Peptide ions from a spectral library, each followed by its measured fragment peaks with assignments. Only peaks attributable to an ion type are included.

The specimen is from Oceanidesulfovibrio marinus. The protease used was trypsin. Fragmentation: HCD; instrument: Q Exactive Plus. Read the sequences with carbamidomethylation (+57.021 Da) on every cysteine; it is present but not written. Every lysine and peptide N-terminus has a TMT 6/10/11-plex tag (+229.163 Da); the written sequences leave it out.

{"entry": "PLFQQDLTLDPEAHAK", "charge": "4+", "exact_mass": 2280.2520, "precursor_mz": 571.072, "productMz": [101.071,102.055,110.072,120.081,187.144,197.129,199.108,201.123,209.103,213.087,215.139,227.102,229.118,230.170,244.093,276.134,292.689,298.139,312.155,326.171,328.207,330.165,372.152,376.275,392.730,412.312,440.307,441.255,447.312,498.769,555.311,559.380,584.371,587.375,605.835,655.406,662.377,687.439,710.886,715.434,719.892,881.503,921.490,941.496,958.520,996.535], "abundance": [18,4,20,100,12,4,4,7,4,3,9,7,7,18,12,7,11,6,6,5,15,10,3,38,4,7,62,86,30,18,12,6,18,49,29,9,10,3,3,21,5,16,4,4,18,5], "annotation": ["imm Q","imm E","imm H","imm F","internal-LT-28","internal-LT-18","internal-PE-28","internal-DL-28","internal-AH","internal-DP","internal-LT","internal-PE","internal-DL","tag ion","internal-QD","internal-FQ","y3(2+)","internal-PEA","internal-DLT-18","internal-LDP","y4(2+)","internal-DLT","internal-QQD","y1","y5(2+)","a2","b2","y6(2+)","y2","y7(2+)","y8(2+)","a3","y3","b3","y9(2+)","y4","y10(2+)","a4","y11-18(2+)","b4","y11(2+)","y6","y14(2+)","b6-17","b6","y7"]}
How sure: near certain, 99%

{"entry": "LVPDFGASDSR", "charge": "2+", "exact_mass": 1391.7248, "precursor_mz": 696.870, "productMz": [112.087,120.081,157.108,158.092,175.119,203.066,213.087,230.170,244.140,245.124,262.151,315.259,343.254,360.152,414.327,442.322,447.182,592.269,654.402,687.860,721.327,739.336,801.468,858.490,929.534,934.392,951.416,1016.559,1050.484,1131.587], "abundance": [3,5,1,5,27,1,1,32,1,5,100,12,45,2,9,52,2,2,23,5,1,30,2,3,3,1,28,1,9,19], "annotation": ["imm R-17","imm F","y1-18","y1-17","y1","internal-SD","internal-PD","tag ion","y2-18","y2-17","y2","a1","b1","y3-17","a2","b2","y4-17","y6","b4","p-18(2+)","y7-18","y7","b5","b6","b7","y9-17","y9","b8","y10","b9"]}
How sure: near certain, 99%